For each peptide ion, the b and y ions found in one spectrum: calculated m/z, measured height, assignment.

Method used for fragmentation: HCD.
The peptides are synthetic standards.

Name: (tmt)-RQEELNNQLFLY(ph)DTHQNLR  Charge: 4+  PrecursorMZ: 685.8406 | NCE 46
175.119 410 y1
193.639 20 b1^2
257.669 30 b2^2
288.203 130 y2
322.190 290 b3^2
334.185 190 y5^2
384.709 30 y6^2
386.271 90 b1
386.711 749 b4^2
402.246 250 y3
443.253 310 b5^2
500.275 809 b6^2
530.305 519 y4
557.296 999 b7^2
563.737 30 y8^2
621.325 739 b8^2
643.372 60 b3
667.363 250 y5
677.867 130 b9^2
751.402 60 b10^2
768.411 280 y6
772.415 160 b4
883.438 140 y7
885.499 80 b5
999.542 110 b6
1113.585 150 b7
1126.468 50 y8
1241.644 40 b8

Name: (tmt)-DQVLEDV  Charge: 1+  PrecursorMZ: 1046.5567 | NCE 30
233.113 10 y2
345.197 549 b1
473.256 869 b2
572.324 999 b3
685.408 619 b4
814.451 440 b5
929.478 619 b6

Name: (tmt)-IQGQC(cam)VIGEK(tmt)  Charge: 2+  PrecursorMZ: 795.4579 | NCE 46
343.254 999 b1
376.276 529 y1
471.313 689 b2
505.318 140 y2
528.334 340 b3
562.340 569 y3
656.393 519 b4
675.424 280 y4
774.492 100 y5
816.424 470 b5
915.492 130 b6
934.523 50 y6
1028.576 40 b7

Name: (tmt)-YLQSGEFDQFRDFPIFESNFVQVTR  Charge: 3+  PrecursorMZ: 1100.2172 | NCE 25
175.119 666 y1
393.234 999 b1
506.318 666 b2
634.376 333 b3
858.415 999 b12^2
907.472 333 b6
950.505 333 y8
1065.542 999 y17^2

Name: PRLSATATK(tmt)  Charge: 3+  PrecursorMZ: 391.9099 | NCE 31
184.126 10 b3^2
227.642 80 b4^2
239.165 130 y2^2
254.161 140 b2
263.161 30 b5^2
313.685 50 b6^2
349.203 40 b7^2
367.245 20 b3
376.276 959 y1
454.277 220 b4
477.323 999 y2
525.314 569 b5
538.835 30 y8^2
548.361 340 y3
626.362 290 b6
649.408 30 y4
697.399 150 b7

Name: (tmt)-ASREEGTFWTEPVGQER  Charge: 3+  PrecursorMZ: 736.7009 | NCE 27
175.119 200 y1
401.716 400 b5^2
647.325 200 b9^2
685.363 599 y6
697.849 200 b10^2
762.370 999 b11^2

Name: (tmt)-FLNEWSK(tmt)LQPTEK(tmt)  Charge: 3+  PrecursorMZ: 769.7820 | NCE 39
376.276 480 y1
377.239 709 b1
490.323 300 b2
505.318 230 y2
604.366 400 b3
606.366 200 y3
651.413 60 y7^2
682.392 310 b7^2
694.929 60 y8^2
703.419 999 y4
733.408 529 b4
738.934 70 b8^2
787.969 60 y9^2
802.964 160 b9^2
831.477 120 y5
909.512 50 y11^2
919.488 220 b5
944.561 140 y6
1006.520 160 b6
1363.777 50 b7

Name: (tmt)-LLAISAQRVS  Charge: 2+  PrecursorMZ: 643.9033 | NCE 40
205.118 60 y2
343.254 999 b1
361.219 110 y3
456.338 629 b2
489.278 70 y4
527.375 989 b3
541.848 679 b8^2
560.315 100 y5
591.382 90 b9^2
640.460 579 b4
647.347 230 y6
727.492 500 b5
760.431 200 y7
798.529 220 b6
831.468 380 y8
926.587 180 b7
944.552 559 y9

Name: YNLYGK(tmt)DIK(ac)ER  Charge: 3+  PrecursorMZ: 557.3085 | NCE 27
175.119 40 y1
278.114 649 b2
304.162 30 y2
391.198 150 b3
474.267 110 y3
530.322 110 y6^2
558.832 999 y7^2
587.351 90 y4
640.364 839 y8^2
696.906 639 y9^2
702.378 120 y5
753.927 170 y10^2

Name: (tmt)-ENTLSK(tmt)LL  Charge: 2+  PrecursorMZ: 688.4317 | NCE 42
132.102 50 y1
359.213 839 b1
473.256 659 b2
566.342 709 b6^2
574.303 999 b3
602.444 380 y3
622.884 270 b7^2
687.387 759 b4
689.476 729 y4
774.419 609 b5
802.560 290 y5
903.608 210 y6
1017.651 300 y7

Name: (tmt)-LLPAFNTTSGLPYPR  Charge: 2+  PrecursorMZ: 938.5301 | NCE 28
175.119 10 y1
272.172 40 y2
343.254 539 b1
456.338 999 b2
532.288 80 y4
553.391 20 b3
624.428 40 b4
702.393 20 y6
710.865 30 y13^2
767.407 50 y14^2
771.497 30 b5
789.425 10 y7
885.540 20 b6
890.473 30 y8
986.587 10 b7
1105.564 40 y10
1231.688 10 b10
1252.632 20 y11
1323.669 20 y12
1344.772 50 b11
1420.722 400 y13
1533.806 80 y14

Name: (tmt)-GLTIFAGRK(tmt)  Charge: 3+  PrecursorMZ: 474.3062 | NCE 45
287.192 280 b1
295.203 10 y3^2
330.721 20 y4^2
376.276 370 y1
400.276 509 b2
404.256 30 y5^2
460.798 30 y6^2
501.323 999 b3
511.321 40 y7^2
523.321 10 b8^2
567.863 10 y8^2
589.398 20 y3
614.407 390 b4
660.435 40 y4
761.476 120 b5
807.504 90 y5
832.513 30 b6
889.534 40 b7
920.588 30 y6
1021.636 30 y7